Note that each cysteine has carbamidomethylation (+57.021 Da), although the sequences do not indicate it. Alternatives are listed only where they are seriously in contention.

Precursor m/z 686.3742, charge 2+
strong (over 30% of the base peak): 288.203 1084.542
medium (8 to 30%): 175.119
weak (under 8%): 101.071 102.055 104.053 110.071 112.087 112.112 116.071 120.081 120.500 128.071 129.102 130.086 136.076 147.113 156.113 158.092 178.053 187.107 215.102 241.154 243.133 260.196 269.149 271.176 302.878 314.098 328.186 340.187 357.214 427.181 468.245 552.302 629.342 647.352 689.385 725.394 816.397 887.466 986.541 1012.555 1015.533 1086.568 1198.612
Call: (+26)-LEAQTRPFDIR - 90%
Mods: an acetaldehyde adduct on the N-terminus | Mass error: +2.3 ppm | Intensity explained: 79% | Cleavages seen: 6 of 10 | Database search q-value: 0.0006 | Protein: Myosin-6 (Myh6, Q02566) | Species: Mus musculus | Observed mass: 1370.734 Da | Order not shown by the fragments: L1-E2, T5-R6, P7-D9
Peak assignments:
| m/z | ion |
|---|---|
| 175.119 | y1 |
| 288.203 | y2 |
| 647.352 | y5 |
| 552.302 | y9^2 |
| 269.149 | b2 |
| 340.187 | b3 |
| 468.245 | b4 |
| 725.394 | b6 |
| 1084.542 | b9 |
| 158.092 | y1-NH3 |
| 271.176 | y2-NH3 |
| 629.342 | y5-H2O |
| 887.466 | y7-NH3 |
| 1015.533 | y8-NH3 |
| 1086.568 | y9-NH3 |
| 112.112 | a1 |
| 241.154 | a2 |
| 101.071 | imm Q |
| 102.055 | imm E |
| 112.087 | imm R-NH3 |
| 120.081 | imm F |

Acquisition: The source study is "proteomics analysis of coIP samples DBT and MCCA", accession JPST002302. The sample derives from Mus musculus. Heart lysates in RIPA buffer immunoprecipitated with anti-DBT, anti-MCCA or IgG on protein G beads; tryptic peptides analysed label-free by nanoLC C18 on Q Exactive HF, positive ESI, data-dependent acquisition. Sample details: genotype: wild type; treatment: IgG control pull-down. Enzyme: trypsin. Note that fragmentation was by HCD.